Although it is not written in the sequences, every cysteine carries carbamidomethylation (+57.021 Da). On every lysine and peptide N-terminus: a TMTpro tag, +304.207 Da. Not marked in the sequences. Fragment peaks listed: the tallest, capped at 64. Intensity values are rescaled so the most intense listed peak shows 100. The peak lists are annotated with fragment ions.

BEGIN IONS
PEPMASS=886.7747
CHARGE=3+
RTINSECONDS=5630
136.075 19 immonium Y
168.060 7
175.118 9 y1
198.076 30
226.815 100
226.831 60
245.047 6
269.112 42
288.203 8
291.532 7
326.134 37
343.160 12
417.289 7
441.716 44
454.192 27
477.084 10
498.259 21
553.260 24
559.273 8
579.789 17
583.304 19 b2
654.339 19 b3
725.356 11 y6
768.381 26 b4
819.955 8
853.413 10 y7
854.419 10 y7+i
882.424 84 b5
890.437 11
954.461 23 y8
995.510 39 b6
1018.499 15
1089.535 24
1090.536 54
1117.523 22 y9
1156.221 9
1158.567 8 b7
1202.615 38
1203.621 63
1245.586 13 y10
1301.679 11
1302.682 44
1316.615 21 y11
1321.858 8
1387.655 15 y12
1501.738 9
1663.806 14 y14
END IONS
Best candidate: YDANNIYLAAQYTQTYNATR
Estimated probability: 99%
Modifications: only the fixed ones
Monoisotopic mass: 2657.3046 Da
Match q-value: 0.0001
Precursor neutral mass: 2657.302 Da
Residues whose order the peaks leave open: Y1-D2, T15-T19

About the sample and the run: Proteins were subjected to digestion with trypsin. For these measurements the instrument was Orbitrap Fusion Lumos.